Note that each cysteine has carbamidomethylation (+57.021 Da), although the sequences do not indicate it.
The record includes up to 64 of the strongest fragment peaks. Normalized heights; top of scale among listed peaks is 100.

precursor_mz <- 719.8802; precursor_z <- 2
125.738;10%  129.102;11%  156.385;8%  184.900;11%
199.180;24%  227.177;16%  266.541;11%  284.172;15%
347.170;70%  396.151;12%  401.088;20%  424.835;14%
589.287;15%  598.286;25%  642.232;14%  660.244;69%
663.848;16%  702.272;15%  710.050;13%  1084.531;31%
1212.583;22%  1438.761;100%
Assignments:
m/z 1438.76: precursor
m/z 1084.53: b(9)
m/z 598.29: y(10)-NH3++
m/z 199.18: a(2)
m/z 1212.58: y(10)
m/z 227.18: b(2)
m/z 284.17: y(2)
m/z 129.10: y(1)-H2O
Interpretation: ILQDEKDELAHK (90%)
PTMs: none; Error: -0.4 ppm; Bonds covered: 3 of 11; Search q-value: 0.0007; Protein: Protein lava lamp-like (LOC113508037, A0A7E5X0V2); Location: 742-753; Species: Trichoplusia ni; Neutral mass: 1437.746 Da; Residues whose order the peaks leave open: Q3-L9, H11-K12

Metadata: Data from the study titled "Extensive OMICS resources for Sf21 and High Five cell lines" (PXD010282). Species listed for the study: Spodoptera frugiperda and Trichoplusia ni. Recorded for this sample: strain: High Five; material: cells; extract: tryptic peptides, high pH reversed-phase prefractionated; method: MaxQuant Andromeda peak list, HCD FTMS. Proteolysis: trypsin. Multiply charged fragments may be listed at their singly charged m/z, since the data were charge-deconvoluted.